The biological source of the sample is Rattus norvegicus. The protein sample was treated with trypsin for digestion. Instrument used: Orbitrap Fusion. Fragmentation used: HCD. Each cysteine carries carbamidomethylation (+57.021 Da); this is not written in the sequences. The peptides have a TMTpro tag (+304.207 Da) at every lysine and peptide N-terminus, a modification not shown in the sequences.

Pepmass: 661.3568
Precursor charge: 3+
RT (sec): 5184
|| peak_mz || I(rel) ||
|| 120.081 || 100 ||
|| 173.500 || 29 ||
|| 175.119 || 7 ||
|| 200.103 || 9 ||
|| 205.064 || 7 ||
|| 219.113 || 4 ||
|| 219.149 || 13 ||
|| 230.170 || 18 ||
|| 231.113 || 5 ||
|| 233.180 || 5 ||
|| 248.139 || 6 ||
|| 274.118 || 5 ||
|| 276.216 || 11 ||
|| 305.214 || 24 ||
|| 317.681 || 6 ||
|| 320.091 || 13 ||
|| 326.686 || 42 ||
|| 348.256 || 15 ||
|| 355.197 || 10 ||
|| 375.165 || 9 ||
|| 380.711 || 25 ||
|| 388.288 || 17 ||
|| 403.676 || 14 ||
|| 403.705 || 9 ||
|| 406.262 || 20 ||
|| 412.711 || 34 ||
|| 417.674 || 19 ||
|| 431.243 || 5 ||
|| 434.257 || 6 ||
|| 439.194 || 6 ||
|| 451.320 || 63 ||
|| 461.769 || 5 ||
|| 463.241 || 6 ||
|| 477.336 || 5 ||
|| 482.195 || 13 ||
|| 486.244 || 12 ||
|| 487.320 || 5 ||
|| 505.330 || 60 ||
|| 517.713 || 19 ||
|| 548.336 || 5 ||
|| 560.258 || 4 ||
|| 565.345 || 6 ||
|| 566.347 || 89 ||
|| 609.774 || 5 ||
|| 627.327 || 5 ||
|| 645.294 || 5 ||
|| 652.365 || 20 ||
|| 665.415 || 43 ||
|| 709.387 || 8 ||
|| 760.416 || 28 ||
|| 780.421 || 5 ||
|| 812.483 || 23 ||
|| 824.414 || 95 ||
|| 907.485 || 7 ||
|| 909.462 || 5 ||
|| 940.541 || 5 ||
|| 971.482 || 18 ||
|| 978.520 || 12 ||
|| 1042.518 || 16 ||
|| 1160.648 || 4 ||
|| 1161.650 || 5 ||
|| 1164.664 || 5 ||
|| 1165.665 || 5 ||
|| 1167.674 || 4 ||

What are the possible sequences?
TVM(+15.99)GDFAQFVDK (secure)

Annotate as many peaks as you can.
120.081 → immonium F
200.103 → internal AQ
205.064 → internal M(+15.99)G
219.113 → internal FA
305.214 → intact tag
320.091 → internal M(+15.99)GD
406.262 → b1
451.320 → y1
461.769 → y5-H2O++
477.336 → a2
487.320 → b2-H2O
505.330 → b2
548.336 → y2-H2O
566.347 → y2
652.365 → b3
665.415 → y3
709.387 → b4
760.416 → b5-CH4SO
812.483 → y4
824.414 → b5
907.485 → b6-CH4SO
940.541 → y5
971.482 → b6
978.520 → b7-CH4SO
1042.518 → b7

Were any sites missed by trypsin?
None present.

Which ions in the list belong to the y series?
y1, y2, y3, y4 and y5.

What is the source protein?
Albumin (Alb, P02770), residues 570 to 581.